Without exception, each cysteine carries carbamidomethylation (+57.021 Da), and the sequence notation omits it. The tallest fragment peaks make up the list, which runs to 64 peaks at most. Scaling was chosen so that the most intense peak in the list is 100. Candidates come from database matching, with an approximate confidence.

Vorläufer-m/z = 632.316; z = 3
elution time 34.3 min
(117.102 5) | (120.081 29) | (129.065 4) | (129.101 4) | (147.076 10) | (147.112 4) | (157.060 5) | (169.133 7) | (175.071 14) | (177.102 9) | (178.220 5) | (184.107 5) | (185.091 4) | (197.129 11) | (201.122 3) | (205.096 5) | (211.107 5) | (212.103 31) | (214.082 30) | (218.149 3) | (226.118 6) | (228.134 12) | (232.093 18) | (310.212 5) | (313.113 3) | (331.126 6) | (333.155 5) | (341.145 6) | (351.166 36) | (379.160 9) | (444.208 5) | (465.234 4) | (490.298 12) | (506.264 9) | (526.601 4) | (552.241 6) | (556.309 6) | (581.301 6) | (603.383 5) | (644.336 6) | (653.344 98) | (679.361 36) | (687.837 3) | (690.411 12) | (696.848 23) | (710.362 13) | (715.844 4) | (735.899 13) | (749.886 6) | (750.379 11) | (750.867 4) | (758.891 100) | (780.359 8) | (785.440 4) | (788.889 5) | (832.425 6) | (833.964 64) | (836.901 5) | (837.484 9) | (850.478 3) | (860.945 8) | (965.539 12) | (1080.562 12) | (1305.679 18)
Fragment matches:
F immonium 120.081
internal GA 129.065
y1-H2O 129.101
a2 147.076
y1 147.112
b2-H2O 157.060
b2 175.071
internal GF-CO 177.102
internal PN-CO 184.107
y2-NH3 201.122
internal GF 205.096
internal PN 212.103
b3-H2O 214.082
y2 218.149
internal PQ 226.118
b3 232.093
internal PQD 341.145
a4 351.166
b4 379.160
y5 490.298
internal PNPQD 552.241
y6 603.383
y13-H2O^2 644.336
y13^2 653.344
y7 690.411
y14^2 710.362
y15-H2O^2 749.886
y15-NH3^2 750.379
y15^2 758.891
y16^2 832.425
y8 837.484
y10 965.539
y11 1080.562
y13 1305.679
First choice: SSGFPNPQDGAFSLSGKAK 99%
Chemical formula: C83H127N23O28
Measured neutral mass: 1893.926 Da
Order taken from the database: P7-Q8, G10-A11, S15-K17

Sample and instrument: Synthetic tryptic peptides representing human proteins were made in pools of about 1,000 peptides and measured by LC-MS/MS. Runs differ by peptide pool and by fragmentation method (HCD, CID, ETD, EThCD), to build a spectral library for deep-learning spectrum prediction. The sample: run type: standard; material: synthetic tryptic peptide pool. Acquisition: HCD on Orbitrap Fusion ETD. Material: synthetic peptides.